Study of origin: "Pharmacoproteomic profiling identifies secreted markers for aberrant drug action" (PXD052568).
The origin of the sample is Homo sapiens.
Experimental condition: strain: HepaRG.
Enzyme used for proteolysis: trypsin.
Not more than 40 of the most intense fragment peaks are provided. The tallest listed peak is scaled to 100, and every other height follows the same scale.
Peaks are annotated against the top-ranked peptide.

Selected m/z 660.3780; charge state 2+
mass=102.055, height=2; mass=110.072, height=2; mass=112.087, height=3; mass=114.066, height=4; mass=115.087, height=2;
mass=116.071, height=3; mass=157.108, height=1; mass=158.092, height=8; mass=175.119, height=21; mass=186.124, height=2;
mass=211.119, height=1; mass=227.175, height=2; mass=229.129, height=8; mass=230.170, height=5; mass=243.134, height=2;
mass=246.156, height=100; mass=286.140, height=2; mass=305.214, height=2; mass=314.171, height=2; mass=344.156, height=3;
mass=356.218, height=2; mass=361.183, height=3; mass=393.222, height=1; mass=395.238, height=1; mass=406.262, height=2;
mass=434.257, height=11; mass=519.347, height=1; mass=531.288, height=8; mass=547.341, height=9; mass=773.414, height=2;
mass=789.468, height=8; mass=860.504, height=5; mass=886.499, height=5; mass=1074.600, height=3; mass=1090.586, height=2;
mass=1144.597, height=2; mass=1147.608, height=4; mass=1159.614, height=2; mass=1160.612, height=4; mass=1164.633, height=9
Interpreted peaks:
  175.12 y1+
  246.16 y2+
  361.18 y3+
  531.29 y5+
  773.41 y7+
  886.50 y8+
  434.26 b1+
  547.34 b2+
  789.47 b4+
  860.50 b5+
  1074.60 b7+
  157.11 y1-H2O+
  158.09 y1-NH3+
  229.13 y2-NH3+
  344.16 y3-NH3+
  406.26 a1+
  519.35 a2+
  227.18 int(LL)
  243.13 int(LE)
  286.14 int(AVD)
  314.17 int(LEA)
  356.22 int(LLE)
  102.06 imm(E)
  112.09 imm(R-NH3)
  305.21 whole tag
Match: [TMTpro]-ELLEAVDAR (0.99)
PTMs: a TMTpro tag on the N-terminus | Molecular formula: C51[13C]7H99N13[15N]2O19 | Calculated mass: 1318.7417 Da | Mass error: -0.2 ppm | Intensity explained: 83% | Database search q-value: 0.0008 | Protein: Protein PML (PML, P29590) | Precursor neutral mass: 1318.741 Da